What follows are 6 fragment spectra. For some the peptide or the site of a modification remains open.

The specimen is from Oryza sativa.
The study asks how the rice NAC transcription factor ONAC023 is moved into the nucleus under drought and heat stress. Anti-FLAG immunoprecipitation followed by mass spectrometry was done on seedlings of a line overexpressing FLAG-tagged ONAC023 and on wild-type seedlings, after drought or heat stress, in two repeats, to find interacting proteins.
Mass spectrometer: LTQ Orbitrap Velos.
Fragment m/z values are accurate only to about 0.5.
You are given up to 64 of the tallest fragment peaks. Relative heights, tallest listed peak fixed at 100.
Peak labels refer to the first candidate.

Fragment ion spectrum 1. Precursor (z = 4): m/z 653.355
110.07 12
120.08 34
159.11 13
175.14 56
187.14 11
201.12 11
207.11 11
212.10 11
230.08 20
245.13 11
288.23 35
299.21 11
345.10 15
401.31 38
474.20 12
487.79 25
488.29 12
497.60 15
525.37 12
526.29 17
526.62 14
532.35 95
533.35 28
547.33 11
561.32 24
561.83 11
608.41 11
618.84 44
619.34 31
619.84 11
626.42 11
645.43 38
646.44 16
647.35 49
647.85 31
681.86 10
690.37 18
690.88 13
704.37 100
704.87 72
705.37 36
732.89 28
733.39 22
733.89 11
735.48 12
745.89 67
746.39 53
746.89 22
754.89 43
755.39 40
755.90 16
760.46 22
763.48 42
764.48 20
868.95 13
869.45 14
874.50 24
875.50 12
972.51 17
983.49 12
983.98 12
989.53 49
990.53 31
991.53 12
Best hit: not identified

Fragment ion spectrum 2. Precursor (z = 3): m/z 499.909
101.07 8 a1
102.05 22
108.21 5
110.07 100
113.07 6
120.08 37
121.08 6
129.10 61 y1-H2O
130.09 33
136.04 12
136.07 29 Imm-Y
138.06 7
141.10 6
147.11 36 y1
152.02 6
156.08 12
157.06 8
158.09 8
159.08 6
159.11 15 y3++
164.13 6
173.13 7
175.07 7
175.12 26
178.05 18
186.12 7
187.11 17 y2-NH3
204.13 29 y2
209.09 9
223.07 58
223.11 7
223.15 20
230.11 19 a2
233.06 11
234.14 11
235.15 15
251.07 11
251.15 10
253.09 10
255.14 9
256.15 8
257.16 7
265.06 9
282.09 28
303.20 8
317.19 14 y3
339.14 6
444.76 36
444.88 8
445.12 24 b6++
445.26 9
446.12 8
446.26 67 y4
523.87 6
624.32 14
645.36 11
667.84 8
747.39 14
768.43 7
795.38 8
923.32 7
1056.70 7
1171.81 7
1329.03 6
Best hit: KELKY[Phospho]M[Oxidation]YELGK 0.70; or KELKYM[Oxidation]Y[Phospho]ELGK 0.25

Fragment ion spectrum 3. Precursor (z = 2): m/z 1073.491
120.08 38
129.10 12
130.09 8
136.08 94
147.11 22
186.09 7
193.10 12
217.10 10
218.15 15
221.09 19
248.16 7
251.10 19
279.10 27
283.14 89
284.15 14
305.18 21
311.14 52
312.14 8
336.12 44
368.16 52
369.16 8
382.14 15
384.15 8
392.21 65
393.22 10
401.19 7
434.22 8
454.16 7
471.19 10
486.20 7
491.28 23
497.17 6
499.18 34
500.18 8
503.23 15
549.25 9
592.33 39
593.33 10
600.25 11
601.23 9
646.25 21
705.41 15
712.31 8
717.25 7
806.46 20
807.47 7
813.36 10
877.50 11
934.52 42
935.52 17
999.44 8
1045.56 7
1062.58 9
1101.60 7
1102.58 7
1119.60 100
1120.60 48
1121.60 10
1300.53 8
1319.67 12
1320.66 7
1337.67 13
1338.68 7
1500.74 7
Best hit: not identified

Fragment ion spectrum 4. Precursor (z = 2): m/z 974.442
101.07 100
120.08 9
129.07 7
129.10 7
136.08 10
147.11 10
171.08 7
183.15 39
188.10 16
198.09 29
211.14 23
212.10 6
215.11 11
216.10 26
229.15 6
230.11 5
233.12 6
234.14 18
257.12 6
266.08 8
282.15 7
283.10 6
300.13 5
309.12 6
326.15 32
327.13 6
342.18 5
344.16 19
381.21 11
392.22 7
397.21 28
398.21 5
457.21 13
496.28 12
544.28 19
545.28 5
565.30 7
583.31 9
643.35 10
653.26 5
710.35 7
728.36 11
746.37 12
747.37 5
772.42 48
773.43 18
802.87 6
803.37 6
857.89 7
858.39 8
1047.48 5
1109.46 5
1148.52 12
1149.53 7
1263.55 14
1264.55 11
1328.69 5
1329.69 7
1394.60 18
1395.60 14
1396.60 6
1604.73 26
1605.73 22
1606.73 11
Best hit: no peptide assigned

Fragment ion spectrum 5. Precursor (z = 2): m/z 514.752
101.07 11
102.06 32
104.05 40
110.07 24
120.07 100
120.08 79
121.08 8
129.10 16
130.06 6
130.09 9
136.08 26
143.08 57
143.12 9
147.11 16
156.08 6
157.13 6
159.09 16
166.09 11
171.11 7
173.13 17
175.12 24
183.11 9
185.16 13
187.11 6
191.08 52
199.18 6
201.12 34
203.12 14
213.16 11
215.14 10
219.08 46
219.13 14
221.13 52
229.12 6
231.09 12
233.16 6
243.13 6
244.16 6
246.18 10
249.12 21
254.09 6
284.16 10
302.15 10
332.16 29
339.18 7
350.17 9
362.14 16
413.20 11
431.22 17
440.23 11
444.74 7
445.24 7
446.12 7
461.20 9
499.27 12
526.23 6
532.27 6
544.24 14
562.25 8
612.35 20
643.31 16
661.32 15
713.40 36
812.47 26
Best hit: unidentified

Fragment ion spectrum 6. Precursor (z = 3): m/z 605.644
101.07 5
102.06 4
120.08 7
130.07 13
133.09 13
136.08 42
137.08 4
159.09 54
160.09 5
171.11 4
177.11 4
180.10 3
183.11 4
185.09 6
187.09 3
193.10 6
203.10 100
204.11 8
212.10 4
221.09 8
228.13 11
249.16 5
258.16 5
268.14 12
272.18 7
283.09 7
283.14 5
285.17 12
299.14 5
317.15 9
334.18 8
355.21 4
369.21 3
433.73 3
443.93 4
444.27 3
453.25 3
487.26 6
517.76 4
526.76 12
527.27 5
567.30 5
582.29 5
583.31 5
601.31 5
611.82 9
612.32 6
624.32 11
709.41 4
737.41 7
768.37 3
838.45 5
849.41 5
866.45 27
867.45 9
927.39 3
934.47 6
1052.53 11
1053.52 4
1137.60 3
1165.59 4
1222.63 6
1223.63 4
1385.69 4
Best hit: not identified